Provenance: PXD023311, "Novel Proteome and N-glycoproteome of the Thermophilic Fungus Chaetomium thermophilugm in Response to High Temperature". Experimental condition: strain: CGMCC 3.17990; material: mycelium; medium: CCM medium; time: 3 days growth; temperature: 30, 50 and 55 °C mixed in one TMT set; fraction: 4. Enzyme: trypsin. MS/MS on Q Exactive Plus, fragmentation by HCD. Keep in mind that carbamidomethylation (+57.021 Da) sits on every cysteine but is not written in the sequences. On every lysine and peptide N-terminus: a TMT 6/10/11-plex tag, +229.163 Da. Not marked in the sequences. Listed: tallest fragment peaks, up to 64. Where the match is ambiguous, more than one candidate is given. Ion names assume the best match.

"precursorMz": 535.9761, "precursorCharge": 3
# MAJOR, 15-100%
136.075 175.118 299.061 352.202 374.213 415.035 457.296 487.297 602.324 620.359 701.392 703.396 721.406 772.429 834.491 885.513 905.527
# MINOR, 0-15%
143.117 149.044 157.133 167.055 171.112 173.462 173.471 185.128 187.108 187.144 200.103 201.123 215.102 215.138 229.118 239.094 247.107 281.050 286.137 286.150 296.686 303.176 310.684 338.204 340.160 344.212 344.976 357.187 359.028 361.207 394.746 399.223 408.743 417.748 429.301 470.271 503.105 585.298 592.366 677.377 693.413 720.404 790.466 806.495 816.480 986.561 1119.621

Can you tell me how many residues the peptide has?
A total of 12 residues.

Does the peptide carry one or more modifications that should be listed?
None to report.

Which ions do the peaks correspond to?
175.118 [y1 +R] | 303.176 [y2 +Q] | 374.213 [y3 +A] | 487.297 [y4 +L] | 602.324 [y5 +D] | 701.392 [y6 +V] | 772.429 [y7 +A] | 885.513 [y8 +L] | 986.561 [y9 +T] | 344.212 [b1 +N] | 457.296 [b2 +L] | 620.359 [b3 +Y] | 721.406 [b4 +T] | 834.491 [b5 +L] | 905.527 [b6 +A] | 1119.621 [b8 +VD] | 286.150 [y2-NH3] | 357.187 [y3-NH3] | 470.271 [y4-NH3] | 585.298 [y5-NH3] | 703.396 [b4-H2O] | 816.480 [b5-H2O] | 429.301 [a2] | 592.366 [a3] | 693.413 [a4] | 806.495 [a5] | 143.117 [internal AV-CO] | 157.133 [internal LA-CO] | 171.112 [internal AV] | 185.128 [internal LA] | 187.108 [internal VD-CO] | 187.144 [internal TL-CO] | 200.103 [internal AQ] | 201.123 [internal DL-CO] | 215.102 [internal VD] | 215.138 [internal TL] | 229.118 [internal DL] | 286.137 [internal AVD] | 399.223 [internal LAVD] | 136.075 [Y immonium]

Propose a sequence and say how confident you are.
NLYTLAVDLAQR [high, 99%]

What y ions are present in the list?
y1, y2, y3, y4, y5, y6, y7, y8 and y9.

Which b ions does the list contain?
b1, b2, b3, b4, b5, b6 and b8.

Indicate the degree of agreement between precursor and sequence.
The error is -1.5 ppm relative to the theoretical m/z of 535.9769.